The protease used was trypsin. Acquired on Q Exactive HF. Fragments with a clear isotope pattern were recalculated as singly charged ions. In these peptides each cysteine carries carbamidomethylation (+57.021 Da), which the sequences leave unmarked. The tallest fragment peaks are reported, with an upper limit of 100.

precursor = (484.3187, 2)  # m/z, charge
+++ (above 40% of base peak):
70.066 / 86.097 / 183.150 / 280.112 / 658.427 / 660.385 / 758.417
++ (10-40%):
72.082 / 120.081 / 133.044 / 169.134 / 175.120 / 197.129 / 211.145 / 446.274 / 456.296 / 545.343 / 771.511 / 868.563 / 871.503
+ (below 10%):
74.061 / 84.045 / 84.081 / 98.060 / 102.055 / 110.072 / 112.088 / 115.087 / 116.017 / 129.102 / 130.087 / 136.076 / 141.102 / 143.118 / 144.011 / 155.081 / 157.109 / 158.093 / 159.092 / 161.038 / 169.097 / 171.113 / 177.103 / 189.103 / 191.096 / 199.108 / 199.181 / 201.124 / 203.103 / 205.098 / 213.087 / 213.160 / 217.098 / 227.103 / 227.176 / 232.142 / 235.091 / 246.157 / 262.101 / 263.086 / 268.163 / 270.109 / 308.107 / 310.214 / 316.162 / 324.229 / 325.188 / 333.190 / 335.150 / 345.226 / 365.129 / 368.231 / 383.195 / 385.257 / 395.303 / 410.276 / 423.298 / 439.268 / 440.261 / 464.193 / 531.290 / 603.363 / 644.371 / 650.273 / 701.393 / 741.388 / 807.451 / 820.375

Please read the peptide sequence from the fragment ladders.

For the precursor at m/z 484.3187 in charge state 2+, the neutral mass is 966.623 Da.

From the C-terminus, the y series, with water plus one proton (19.018) as its origin:
y1 175.120: +156.102 = R
y2 246.157: +71.037 = A
y3 333.190: +87.033 = S
y4 446.274: +113.084 = L/I
y5 545.343: +99.069 = V
y6 658.427: +113.084 = L/I
y7 771.511: +113.084 = L/I
y8 868.563: +97.052 = P
Subtracting the last y ion from MH+: 99.07 = V

From a start of one proton (1.007), the b ions read from the N-terminal end:
b2 197.129: +196.122 = a gap (could be P + V, in either order)
b3 310.214: +113.085 = L/I
b4 423.298: +113.084 = L/I

Matched peptide: VPILVLSAR. Calculated mass: 966.623 Da. The steps do not tell L from I, so the letters chosen there are not shown by the ladders.

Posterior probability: 99%
Peak identities: 70.066: P immonium; 72.082: V immonium; 86.097: L/I immonium; 112.088: R-NH3 immonium; 157.109: y1-H2O; 158.093: y1-NH3; 169.134: a2; 175.120: y1; 183.150: internal PI-CO; 197.129: b2; 199.181: internal IL-CO; 201.124: internal LS; 211.145: internal PI; 213.160: internal LV; 227.176: internal IL; 246.157: y2; 310.214: b3; 316.162: y3-NH3; 324.229: internal PIL; 333.190: y3; 395.303: a4; 423.298: b4; 446.274: y4; 545.343: y5; 658.427: y6; 771.511: y7; 868.563: y8